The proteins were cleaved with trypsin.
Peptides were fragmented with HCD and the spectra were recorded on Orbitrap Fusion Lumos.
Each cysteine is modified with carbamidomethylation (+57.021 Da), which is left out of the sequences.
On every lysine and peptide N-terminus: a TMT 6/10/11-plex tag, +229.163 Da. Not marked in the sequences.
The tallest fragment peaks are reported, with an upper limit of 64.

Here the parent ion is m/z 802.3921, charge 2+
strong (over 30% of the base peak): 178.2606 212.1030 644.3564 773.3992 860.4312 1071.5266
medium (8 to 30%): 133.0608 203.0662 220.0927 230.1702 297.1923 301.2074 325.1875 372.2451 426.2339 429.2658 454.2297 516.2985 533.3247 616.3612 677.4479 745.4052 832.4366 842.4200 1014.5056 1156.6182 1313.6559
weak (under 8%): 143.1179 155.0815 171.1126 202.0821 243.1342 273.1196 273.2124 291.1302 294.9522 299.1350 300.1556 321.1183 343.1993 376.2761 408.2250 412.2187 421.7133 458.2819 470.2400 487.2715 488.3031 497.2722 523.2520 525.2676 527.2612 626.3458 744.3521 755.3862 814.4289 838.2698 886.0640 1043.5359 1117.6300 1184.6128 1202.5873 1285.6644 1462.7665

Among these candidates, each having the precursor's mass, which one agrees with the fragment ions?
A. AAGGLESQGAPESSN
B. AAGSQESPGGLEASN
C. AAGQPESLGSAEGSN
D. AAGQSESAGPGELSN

Option: B; peptide: AAGSQESPGGLEASN.

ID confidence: confident, 99%
Interpreted peaks: b7 at 860.4312, b6 at 773.3992, b5 at 644.3564, internal PGG at 212.1030, b10 at 1071.5266, a7 at 832.4366, b7-H2O at 842.4200, tag ion at 230.1702, a6 at 745.4052, b4 at 516.2985, y1 at 133.0608, internal PGGLE at 454.2297, y2 at 220.0927, b1 at 301.2074, b2 at 372.2451, a5 at 616.3612, b3 at 429.2658, internal PGGL at 325.1875, y2-NH3 at 203.0662, b9 at 1014.5056, b12 at 1313.6559, a11 at 1156.6182, internal PGGLEA at 525.2676, y8 at 744.3521, internal PG at 155.0815, b5-H2O at 626.3458, a10 at 1043.5359, internal LE at 243.1342, a1 at 273.2124, b11 at 1184.6128, y3-H2O at 273.1196, a4 at 488.3031, internal SPGG at 299.1350, internal GL-CO at 143.1179, y2-H2O at 202.0821, y3 at 291.1302, a12 at 1285.6644, b6-H2O at 755.3862, internal GL at 171.1126, internal GLE at 300.1556